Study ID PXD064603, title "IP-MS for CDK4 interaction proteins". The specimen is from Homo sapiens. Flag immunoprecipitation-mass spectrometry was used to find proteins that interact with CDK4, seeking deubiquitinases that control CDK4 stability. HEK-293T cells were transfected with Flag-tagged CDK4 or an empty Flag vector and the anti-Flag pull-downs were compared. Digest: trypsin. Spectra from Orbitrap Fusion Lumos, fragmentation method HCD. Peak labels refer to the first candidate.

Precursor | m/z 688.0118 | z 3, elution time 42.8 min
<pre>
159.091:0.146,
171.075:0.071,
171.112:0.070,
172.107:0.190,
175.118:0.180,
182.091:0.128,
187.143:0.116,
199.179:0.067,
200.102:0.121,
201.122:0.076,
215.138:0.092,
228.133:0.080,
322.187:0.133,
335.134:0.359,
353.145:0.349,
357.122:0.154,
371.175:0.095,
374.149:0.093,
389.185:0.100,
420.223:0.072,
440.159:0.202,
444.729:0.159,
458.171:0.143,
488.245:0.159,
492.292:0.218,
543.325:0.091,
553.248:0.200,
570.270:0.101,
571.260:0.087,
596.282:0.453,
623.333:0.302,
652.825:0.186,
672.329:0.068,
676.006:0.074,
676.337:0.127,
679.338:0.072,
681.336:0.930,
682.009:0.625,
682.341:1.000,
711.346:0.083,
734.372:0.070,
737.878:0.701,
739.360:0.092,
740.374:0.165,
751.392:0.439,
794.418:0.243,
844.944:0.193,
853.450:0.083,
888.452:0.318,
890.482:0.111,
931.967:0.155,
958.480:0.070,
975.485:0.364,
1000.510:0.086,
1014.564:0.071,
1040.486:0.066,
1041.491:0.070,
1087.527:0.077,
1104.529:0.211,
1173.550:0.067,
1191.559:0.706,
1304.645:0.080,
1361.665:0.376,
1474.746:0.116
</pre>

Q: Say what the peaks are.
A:
mz,ion
175.118,y1
322.187,y2
492.292,y4
623.333,y5
751.392,y6
888.452,y7
444.729,y7(2+)
975.485,y8
488.245,y8(2+)
1104.529,y9
1191.559,y10
596.282,y10(2+)
1304.645,y11
652.825,y11(2+)
1361.665,y12
681.336,y12(2+)
1474.746,y13
737.878,y13(2+)
794.418,y14(2+)
844.944,y15(2+)
931.967,y16(2+)
200.102,b2
374.149,b3
734.372,y6-NH3
1173.550,y10-H2O
672.329,y12-H2O(2+)
958.480,y17-H2O(2+)
182.091,b2-H2O
357.122,b3-NH3
458.171,b4-NH3
570.270,b5-H2O
571.260,b5-NH3
740.374,b7-H2O
711.346,b13-H2O(2+)
172.107,a2
682.009,parent-H2O(3+)
682.341,parent-NH3(3+)
171.112,internal LG
187.143,internal TL-CO
201.122,internal IS
215.138,internal TL
371.175,internal C(pam)TL-H2O
389.185,internal C(pam)TL

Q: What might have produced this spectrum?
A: QAC(pam)TLLGISESHQMGIFR
Est. probability: 0.90

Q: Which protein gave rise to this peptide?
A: Unconventional myosin-Va (MYO5A, Q9Y4I1), residues 310 to 327.

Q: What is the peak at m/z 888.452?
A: m/z 888.452 is y7: the last 7 residues (HQMGIFR), charge 1+.